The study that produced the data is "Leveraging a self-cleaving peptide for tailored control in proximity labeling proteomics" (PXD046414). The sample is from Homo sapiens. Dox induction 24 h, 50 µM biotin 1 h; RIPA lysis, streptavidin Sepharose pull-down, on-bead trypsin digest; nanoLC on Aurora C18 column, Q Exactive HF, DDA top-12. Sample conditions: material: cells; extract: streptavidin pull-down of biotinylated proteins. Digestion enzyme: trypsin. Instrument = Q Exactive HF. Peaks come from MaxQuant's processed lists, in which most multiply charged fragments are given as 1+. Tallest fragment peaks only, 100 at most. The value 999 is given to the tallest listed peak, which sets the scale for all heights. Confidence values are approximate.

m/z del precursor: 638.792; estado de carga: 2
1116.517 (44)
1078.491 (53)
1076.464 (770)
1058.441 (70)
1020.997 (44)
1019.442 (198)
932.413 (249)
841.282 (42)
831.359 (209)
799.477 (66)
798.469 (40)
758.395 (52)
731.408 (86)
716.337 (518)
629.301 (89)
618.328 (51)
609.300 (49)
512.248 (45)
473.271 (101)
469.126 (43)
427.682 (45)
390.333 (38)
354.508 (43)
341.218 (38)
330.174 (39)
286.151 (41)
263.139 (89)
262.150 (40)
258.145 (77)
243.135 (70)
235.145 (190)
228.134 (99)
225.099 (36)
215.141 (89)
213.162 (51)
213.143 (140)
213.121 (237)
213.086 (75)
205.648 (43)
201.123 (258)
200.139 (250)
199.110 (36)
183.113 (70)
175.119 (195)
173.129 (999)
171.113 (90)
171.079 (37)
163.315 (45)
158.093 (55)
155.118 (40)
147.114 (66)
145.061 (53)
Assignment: SLGSTDSGYFSR
How sure: high
Modified residues: none; Theoretical neutral mass: 1275.5731 Da; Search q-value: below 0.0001; Species: Homo sapiens; Observed mass: 1275.569 Da
Fragment annotation: 145.061 int. GS, 158.093 y1-NH3+, 171.113 int. LG, 173.129 a2+, 175.119 y1+, 183.113 b2-H2O+, 201.123 b2+, 258.145 b3+, 262.150 y2+, 629.301 y5+, 716.337 y6+, 831.359 y7+, 932.413 y8+, 1019.442 y9+, 1076.464 y10+